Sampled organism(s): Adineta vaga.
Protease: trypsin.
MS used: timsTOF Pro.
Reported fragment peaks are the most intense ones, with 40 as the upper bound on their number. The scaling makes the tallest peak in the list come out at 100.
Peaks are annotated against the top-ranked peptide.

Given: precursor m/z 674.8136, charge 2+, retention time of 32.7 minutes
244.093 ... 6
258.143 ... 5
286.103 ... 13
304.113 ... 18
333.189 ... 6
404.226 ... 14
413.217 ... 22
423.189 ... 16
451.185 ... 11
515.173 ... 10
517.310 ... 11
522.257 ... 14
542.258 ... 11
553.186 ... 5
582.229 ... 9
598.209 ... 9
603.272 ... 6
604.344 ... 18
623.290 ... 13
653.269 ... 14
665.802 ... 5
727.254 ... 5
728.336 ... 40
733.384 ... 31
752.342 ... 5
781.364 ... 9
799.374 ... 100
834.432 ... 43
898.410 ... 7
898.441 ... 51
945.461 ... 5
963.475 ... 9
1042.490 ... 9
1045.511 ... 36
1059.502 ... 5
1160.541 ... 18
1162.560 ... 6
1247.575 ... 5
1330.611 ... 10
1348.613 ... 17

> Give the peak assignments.
258.143 is y2-H2O, 286.103 is b3-H2O, 304.113 is b3, 413.217 is y3, 423.189 is a4, 451.185 is b4, 542.258 is y4, 582.229 is int. WEHE, 603.272 is b6-H2O, 665.802 is precursor-H2O²⁺, 728.336 is y5, 781.364 is y6-H2O, 799.374 is y6, 898.441 is y7, 1045.511 is y8, 1160.541 is y9, 1247.575 is y10, 1348.613 is precursor

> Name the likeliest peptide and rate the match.
TSDFVAWEHEK
Chance of being right: 0.99
Other possibilities: none close

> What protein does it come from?
BOS complex subunit NCLN (EDS130_LOCUS7806, A0A814F742, Adineta ricciae), residues 368 to 378; number of other genes with the same peptide: 8.

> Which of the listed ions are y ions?
y3, y4, y5, y6, y7, y8, y9 and y10.

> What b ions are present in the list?
b3 and b4.

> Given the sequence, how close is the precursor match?
Error +2.3 ppm vs. calculated m/z 674.8120.